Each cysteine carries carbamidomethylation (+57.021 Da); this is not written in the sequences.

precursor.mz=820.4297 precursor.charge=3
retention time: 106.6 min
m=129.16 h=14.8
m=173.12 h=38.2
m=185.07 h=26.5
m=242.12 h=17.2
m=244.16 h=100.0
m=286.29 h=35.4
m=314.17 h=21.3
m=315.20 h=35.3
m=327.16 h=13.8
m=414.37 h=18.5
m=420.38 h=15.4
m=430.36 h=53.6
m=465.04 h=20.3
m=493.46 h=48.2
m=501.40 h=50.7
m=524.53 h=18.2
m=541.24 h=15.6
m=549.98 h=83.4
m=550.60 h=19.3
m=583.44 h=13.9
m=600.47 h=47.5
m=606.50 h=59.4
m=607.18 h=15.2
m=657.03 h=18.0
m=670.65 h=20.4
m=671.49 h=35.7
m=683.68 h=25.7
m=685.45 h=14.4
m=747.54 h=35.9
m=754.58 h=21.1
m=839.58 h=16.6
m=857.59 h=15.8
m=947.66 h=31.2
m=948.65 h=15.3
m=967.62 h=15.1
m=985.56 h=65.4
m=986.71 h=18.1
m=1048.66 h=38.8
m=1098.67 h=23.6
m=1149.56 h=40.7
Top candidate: TALQDAASVAGLLVTTEAM[Oxidation]VADAPK
Assignment confidence: 99%
Lower-ranked matches: nothing close
Modifications: oxidation on M19
Elemental formula: C105H179N27O38S
Calculated mass: 2458.2625 Da
Mass error: +1.9 ppm
Share of listed intensity explained: 79%
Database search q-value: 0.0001
Observed mass: 2458.267 Da
Annotated peaks: 129.16 y1-H2O | 173.12 b2 | 244.16 y2 | 286.29 b3 | 315.20 y3 | 414.37 b4 | 430.36 y4 | 465.04 b10^2 | 493.46 b11^2 | 501.40 y5 | 549.98 b12^2 | 583.44 b6-NH3 or y6-NH3 | 600.47 y6 or b6 | 606.50 b13^2 | 671.49 b7 | 747.54 y7 | 839.58 b9-H2O | 857.59 b9 | 947.66 y9 | 948.65 y9 iso1 | 967.62 b11-H2O | 985.56 b11 | 986.71 b11 iso1 | 1048.66 y10 | 1098.67 b12 | 1149.56 y11

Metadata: The material is from Methylorubrum extorquens PA1. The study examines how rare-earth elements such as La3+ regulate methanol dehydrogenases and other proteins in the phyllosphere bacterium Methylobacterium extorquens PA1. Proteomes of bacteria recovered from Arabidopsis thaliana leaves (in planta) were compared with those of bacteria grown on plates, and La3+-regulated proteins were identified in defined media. Protease: trypsin. Spectra were acquired by HCD fragmentation; the instrument was Orbitrap Fusion. The fragment scans are low resolution (about ±0.5 m/z).